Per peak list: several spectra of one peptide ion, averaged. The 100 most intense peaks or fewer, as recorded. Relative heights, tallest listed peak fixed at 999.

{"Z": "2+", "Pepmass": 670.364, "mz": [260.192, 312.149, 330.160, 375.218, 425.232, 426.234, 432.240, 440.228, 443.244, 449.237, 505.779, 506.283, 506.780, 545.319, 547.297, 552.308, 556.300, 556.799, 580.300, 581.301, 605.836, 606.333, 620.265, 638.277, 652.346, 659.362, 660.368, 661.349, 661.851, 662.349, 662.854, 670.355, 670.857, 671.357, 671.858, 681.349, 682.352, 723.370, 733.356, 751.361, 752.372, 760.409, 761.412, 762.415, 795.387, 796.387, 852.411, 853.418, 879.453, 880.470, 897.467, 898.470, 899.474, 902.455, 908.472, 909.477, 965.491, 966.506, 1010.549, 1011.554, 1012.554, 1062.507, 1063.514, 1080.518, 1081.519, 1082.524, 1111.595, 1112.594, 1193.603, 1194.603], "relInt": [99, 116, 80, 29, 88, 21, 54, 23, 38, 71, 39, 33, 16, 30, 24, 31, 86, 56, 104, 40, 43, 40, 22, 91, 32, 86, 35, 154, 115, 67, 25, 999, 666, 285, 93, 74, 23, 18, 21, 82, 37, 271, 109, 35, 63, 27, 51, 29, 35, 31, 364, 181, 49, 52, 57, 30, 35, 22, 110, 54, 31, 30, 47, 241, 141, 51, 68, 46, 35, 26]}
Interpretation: (ac)-SVTLHTNLGDIK
Est. probability: 0.99
Formula: C58H98N16O20
Bond coverage: 11 of 11
Order not fixed by the main ion series: none
Matched peaks: 260.192 (y2), 375.218 (y3), 432.240 (y4), 545.319 (y5), 659.362 (y6), 760.409 (y7), 897.467 (y8), 449.237 (y8 2+), 1010.549 (y9), 505.779 (y9 2+), 1111.595 (y10), 556.300 (y10 2+), 605.836 (y11 2+), 330.160 (b3), 443.244 (b4), 580.300 (b5), 681.349 (b6), 795.387 (b7), 908.472 (b8), 965.491 (b9), 1080.518 (b10), 1193.603 (b11), 879.453 (y8-H2O), 440.228 (y8-H2O 2+), 547.297 (y10-H2O 2+), 312.149 (b3-H2O), 425.232 (b4-H2O), 1062.507 (b10-H2O), 552.308 (a5), 880.470 (a8), 661.349 (prec-H2O 2+), 670.355 (prec 2+), 426.234 (b4-H2O iso1), 506.283 (y9 2+ iso1), 506.780 (y9 2+ iso2), 556.799 (y10 2+ iso1), 581.301 (b5 iso1), 606.333 (y11 2+ iso1), 660.368 (y6 iso1), 661.851 (prec-H2O 2+ iso1), 662.349 (prec-H2O 2+ iso2), 662.854 (prec-H2O 2+ iso3), 670.857 (prec 2+ iso1), 671.357 (prec 2+ iso2), 671.858 (prec 2+ iso3), 682.352 (b6 iso1), 761.412 (y7 iso1), 762.415 (y7 iso2), 796.387 (b7 iso1), 898.470 (y8 iso1), 899.474 (y8 iso2), 909.477 (b8 iso1), 966.506 (b9 iso1), 1011.554 (y9 iso1), 1012.554 (y9 iso2), 1081.519 (b10 iso1), 1082.524 (b10 iso2), 1112.594 (y10 iso1), 1194.603 (b11 iso1)

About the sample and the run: The sample comes from Zea mays. For these spectra the fragmentation method was CID.